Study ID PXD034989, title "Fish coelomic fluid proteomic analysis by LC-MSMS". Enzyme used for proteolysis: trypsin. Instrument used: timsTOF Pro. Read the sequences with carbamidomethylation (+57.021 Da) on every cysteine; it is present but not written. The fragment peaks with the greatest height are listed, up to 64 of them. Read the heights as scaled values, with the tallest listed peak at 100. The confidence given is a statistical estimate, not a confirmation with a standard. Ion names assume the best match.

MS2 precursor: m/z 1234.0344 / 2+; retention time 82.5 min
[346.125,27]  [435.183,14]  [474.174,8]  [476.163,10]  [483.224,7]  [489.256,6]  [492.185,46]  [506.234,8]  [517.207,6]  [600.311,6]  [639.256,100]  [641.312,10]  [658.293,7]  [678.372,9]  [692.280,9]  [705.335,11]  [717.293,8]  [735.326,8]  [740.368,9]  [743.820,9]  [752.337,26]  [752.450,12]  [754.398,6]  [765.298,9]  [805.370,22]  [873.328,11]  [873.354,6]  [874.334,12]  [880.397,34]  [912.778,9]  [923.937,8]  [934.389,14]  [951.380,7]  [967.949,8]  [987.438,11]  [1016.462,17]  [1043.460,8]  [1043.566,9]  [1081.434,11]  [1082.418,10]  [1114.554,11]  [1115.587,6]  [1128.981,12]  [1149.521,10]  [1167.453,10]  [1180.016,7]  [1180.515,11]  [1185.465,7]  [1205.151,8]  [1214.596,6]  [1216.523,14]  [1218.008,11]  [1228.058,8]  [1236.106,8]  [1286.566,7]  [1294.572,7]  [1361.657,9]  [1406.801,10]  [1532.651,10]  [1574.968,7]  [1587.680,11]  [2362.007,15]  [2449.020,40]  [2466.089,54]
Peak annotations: 639.256 y5 | 492.185 y4 | 880.397 y7 | 752.337 y6 | 1587.680 b13 | 474.174 y4-H2O | 1043.460 y8
ID: ITCLGM(ox)EEM(ox)VDIYQLFGCQQ
Certainty: fairly high
Precursor mass error: -1.3 ppm | Share of listed intensity explained: 27% | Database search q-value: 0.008 | Protein match: Complement C3-like (LOC116058019, A0A8C9YVH1) | Protein positions: 1633-1652 | Residues whose order the peaks leave open: I1-I12, G17-Q20